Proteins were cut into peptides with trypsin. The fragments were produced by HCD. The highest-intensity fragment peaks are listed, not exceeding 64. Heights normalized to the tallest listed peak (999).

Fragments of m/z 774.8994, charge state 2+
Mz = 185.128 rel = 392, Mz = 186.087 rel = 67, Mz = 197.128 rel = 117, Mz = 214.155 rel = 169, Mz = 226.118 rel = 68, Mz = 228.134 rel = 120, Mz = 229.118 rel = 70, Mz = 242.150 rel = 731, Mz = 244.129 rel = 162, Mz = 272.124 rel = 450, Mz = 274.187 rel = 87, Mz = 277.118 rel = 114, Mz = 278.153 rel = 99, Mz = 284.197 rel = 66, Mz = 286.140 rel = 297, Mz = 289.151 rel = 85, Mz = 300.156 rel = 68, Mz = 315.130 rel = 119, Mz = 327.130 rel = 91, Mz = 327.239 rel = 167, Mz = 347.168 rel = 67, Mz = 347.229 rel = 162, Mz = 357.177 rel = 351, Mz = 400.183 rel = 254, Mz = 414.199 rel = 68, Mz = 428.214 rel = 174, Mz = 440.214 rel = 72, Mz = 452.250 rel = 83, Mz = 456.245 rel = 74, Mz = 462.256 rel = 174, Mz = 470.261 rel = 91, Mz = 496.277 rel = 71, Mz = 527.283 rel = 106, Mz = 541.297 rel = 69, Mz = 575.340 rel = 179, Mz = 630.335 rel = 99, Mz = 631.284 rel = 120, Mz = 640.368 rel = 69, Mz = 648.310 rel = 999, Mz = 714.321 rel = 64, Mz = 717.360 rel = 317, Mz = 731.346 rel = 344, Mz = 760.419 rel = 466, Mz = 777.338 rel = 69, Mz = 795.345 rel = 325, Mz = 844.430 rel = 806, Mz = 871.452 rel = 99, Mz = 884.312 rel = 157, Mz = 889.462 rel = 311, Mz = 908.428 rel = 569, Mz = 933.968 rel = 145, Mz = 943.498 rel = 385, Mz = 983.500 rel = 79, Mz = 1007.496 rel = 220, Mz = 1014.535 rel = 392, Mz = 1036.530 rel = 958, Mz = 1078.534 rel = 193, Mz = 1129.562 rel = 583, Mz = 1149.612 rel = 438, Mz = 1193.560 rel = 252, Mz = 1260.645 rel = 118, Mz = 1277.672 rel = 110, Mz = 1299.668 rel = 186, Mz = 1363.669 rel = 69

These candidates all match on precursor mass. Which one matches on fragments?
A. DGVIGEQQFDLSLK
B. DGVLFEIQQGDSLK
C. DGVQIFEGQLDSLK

Answer C: DGVQIFEGQLDSLK. Counting the matched b and y ions gives 4 for A, 4 for B and 10 for C.

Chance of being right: 99%
Identified fragments:
347.229 y3
462.256 y4
575.340 y5
760.419 y7
889.462 y8
1036.530 y9
1149.612 y10
1277.672 y11
272.124 b3
400.183 b4
871.452 y8-18
1260.645 y11-17
630.335 y11-18(2+)
244.129 a3
315.130 internal-EGQ
357.177 internal-QLD
414.199 internal-GQLD
428.214 internal-EGQL
Likely interfering peptide: LAGLDAVIM(ox)PGFGDR/2 at m/z 774.40, with b2 185.128, b3 242.150, y3 347.168, b5 470.261, b6 541.297, b7 640.368, y6 648.310, y7 795.345, y8 908.428, y9 1007.496, y10 1078.534, y11 1193.560, y13 1363.669